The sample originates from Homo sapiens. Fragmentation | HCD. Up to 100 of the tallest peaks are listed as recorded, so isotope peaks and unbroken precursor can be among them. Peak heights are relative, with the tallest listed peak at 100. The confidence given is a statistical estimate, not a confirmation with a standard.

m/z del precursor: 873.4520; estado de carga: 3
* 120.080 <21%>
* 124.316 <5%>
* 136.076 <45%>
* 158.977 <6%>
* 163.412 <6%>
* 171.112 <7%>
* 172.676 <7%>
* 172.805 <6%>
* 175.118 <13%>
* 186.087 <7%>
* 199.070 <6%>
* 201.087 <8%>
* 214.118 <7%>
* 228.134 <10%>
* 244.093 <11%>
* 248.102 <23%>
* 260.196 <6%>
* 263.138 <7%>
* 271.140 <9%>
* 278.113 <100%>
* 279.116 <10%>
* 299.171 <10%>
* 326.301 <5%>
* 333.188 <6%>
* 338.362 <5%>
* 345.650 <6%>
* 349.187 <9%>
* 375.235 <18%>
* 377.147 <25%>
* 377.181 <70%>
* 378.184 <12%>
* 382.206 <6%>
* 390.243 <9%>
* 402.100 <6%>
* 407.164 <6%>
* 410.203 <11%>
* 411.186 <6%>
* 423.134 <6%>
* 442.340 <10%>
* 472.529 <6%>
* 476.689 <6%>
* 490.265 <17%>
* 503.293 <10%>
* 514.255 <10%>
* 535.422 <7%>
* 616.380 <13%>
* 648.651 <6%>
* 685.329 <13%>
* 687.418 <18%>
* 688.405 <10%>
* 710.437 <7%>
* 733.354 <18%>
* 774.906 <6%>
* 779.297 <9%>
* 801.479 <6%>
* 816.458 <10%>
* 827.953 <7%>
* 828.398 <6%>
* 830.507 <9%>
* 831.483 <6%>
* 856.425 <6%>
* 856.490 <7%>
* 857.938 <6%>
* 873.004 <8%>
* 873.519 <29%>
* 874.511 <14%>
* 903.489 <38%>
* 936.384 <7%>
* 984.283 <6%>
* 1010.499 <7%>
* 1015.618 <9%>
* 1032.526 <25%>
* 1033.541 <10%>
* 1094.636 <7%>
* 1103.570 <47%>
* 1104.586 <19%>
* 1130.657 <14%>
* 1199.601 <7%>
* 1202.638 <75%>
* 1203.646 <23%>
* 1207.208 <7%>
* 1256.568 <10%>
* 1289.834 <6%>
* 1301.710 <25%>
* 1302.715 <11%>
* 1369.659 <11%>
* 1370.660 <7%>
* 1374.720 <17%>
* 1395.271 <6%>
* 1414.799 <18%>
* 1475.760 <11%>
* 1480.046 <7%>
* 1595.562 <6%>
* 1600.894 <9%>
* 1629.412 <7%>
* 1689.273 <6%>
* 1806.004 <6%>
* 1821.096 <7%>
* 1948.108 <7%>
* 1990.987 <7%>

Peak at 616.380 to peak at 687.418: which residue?
Taking the difference yields 71.038, in agreement with alanine (A), residue mass 71.037.

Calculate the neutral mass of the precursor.
Take the m/z, subtract 1.00728, multiply what remains by 3, and you get 2617.334 Da.

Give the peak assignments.
y1 +R at 175.118, y3 +SL at 375.235, y4 +Q at 503.293, y5 +L at 616.380, y6 +A at 687.418, y7 +E at 816.458, y8 +S at 903.489, y9 +E at 1032.526, y10 +A at 1103.570, y11 +V at 1202.638, y12 +V at 1301.710, y13 +L at 1414.799, b2 +[+43.0058]-AY at 278.113, b3 +V at 377.181, b4 +I at 490.265, b6 +NE at 733.354, a3 at 349.187, internal VA at 171.112, internal QG at 186.087, internal EA at 201.087, internal IN at 228.134, internal NE at 244.093, internal YV at 263.138, internal GQL at 299.171, imm. Y at 136.076, b2 iso1 at 279.116, b3 iso1 at 378.184, y11 iso1 at 1203.646, y12 iso1 at 1302.715

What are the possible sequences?
[+43.0058]-AYVINEASQGQLVVAESEALQSLR [secure]